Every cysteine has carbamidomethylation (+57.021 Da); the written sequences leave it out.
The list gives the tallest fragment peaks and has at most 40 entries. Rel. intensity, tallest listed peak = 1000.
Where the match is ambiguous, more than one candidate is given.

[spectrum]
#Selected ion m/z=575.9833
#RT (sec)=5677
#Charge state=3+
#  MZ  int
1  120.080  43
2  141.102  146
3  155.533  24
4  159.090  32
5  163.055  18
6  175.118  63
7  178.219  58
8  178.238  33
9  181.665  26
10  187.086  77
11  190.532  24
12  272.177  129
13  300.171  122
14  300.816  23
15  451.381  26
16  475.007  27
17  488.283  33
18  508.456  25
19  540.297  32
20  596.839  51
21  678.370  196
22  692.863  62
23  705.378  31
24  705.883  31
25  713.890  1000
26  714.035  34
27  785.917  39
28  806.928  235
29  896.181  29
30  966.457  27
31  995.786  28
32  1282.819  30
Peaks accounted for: 175.118: y1 +R; 540.297: y9^2+; 596.839: y10^2+ +L; 678.370: y11^2+ +Y; 713.890: y12^2+ +A; 806.928: y13^2+ +W; 300.171: b2 +LW; 705.378: y12-NH3^2+; 272.177: a2; 159.090: imm W; 705.883: y12-NH3^2+ iso1
Putative peptide: LWAYLTINQLLAER + a sodium ion in place of a proton (+21.982 Da) (site open) (tentative)

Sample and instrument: The sample was sourced from Mus musculus. Recorded for this sample: strain: MIN6; material: small extracellular vesicles from beta cells. Proteolytic enzyme: trypsin. Acquired on Orbitrap Fusion Lumos with HCD.